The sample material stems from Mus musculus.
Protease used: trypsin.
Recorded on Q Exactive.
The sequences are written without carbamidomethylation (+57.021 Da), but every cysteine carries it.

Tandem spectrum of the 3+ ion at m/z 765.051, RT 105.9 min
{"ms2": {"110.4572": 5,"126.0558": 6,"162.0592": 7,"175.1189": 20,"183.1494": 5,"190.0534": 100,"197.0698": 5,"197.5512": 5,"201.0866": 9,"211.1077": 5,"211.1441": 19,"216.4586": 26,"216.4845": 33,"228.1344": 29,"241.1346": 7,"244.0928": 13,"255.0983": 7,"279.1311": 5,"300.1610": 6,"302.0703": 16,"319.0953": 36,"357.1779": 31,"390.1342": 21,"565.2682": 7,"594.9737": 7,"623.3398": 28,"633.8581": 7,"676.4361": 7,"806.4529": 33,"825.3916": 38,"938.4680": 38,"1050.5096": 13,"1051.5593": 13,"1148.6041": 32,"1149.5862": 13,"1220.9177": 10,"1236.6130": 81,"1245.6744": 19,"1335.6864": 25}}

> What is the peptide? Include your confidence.
[Acetyl]-M[Oxidation]EAVLNELVSVEDLKNFER (0.99)

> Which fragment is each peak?
190.0534: b1
1236.6130: y10
319.0953: b2
806.4529: y6
357.1779: int LNE
228.1344: int LN
1335.6864: y11
390.1342: b3
175.1189: y1
1050.5096: y8
244.0928: int NE
1149.5862: y9
201.0866: int EA
565.2682: y4
162.0592: a1
255.0983: b2-CH4SO

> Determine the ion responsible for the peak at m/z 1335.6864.
The ion y11 gives the peak at m/z 1335.6864; it corresponds to the last 11 residues (VSVEDLKNFER), charge 1+.